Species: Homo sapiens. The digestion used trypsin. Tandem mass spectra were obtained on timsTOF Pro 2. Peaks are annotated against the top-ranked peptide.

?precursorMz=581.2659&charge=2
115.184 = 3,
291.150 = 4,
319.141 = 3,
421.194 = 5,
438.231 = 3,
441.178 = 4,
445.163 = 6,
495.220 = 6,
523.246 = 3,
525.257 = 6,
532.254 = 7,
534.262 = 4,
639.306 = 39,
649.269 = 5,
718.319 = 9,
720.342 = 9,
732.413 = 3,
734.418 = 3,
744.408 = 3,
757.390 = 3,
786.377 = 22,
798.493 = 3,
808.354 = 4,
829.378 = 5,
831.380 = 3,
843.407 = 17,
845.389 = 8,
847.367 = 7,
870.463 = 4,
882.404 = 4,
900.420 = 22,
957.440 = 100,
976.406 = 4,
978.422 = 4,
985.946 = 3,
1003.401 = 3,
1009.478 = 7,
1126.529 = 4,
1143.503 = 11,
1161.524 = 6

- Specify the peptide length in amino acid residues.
  The peptide is 13 residues long.

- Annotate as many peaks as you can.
  - 438.231: y4
- 525.257: y5 +S
- 639.306: y7 +GG
- 786.377: y8 +F
- 843.407: y9 +G
- 900.420: y10 +G
- 957.440: y11 +G
- 319.141: b4
- 882.404: y10-H2O
- 1161.524: precursor

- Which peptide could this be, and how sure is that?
  GFGGGFGGSFSGK
Confidence: 0.99
Close rivals: none close

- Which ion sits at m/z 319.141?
  m/z 319.141 is due to b4, that is, the first 4 residues (GFGG), charge 1+.

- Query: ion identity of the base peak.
  The peak at m/z 957.440 is y11: the last 11 residues (GGGFGGSFSGK), charge 1+.

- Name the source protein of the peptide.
  Keratin, type II cytoskeletal 4 (KRT4, P19013), residues 84 to 96.